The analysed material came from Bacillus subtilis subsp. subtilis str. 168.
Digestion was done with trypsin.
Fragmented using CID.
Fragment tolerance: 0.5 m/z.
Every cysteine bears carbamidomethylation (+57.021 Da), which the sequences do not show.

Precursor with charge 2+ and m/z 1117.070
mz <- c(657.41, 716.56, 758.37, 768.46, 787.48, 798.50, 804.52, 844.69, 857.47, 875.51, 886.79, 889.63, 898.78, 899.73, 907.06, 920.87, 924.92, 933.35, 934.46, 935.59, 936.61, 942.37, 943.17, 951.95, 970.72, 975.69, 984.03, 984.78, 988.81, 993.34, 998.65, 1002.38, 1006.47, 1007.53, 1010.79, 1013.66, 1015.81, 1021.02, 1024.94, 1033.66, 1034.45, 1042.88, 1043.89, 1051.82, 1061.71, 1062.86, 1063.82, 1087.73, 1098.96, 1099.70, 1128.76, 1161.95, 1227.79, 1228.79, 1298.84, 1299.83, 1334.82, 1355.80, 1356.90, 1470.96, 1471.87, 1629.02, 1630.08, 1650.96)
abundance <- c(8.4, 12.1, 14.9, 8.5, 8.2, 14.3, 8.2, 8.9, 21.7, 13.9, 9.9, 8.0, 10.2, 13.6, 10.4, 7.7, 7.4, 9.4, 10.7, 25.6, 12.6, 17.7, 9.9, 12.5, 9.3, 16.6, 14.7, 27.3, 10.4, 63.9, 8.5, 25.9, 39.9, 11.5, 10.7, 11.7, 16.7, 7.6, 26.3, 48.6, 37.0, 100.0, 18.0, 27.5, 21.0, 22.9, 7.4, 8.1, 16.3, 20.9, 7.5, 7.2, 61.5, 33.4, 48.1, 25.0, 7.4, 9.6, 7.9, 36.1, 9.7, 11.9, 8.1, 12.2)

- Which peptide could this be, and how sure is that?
  LVAEVASKTNDVAGDGTTTATVL 99%

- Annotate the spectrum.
  1227.79 is b12+ | 1298.84 is b13+ | 1006.47 is y11+ | 1470.96 is b15+ | 1228.79 is b12+ isotope | 1051.82 is b22++ or y22-H2O++ | 935.59 is y10+ | 1299.83 is b13+ isotope | 975.69 is y20++ | 798.50 is b8+ | 899.73 is b9+ | 936.61 is y10+ isotope | 1650.96 is y17+ | 1629.02 is b17+ | 1013.66 is b10+ | 1007.53 is y11+ isotope | 1471.87 is b15+ isotope | 1355.80 is b14+ | 1630.08 is b17+ isotope | 1356.90 is b14+ isotope | 1128.76 is b11+ | 1334.82 is y14+

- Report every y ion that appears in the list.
  y10, y11, y14, y17 and y20.

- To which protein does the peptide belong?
  Chaperonin GroEL (groEL, P28598), residues 72 to 94.

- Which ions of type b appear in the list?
  b8, b9, b10, b11, b12, b13, b14, b15 and b17.

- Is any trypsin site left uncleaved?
  Cleavage did not occur after K8; the total is 1.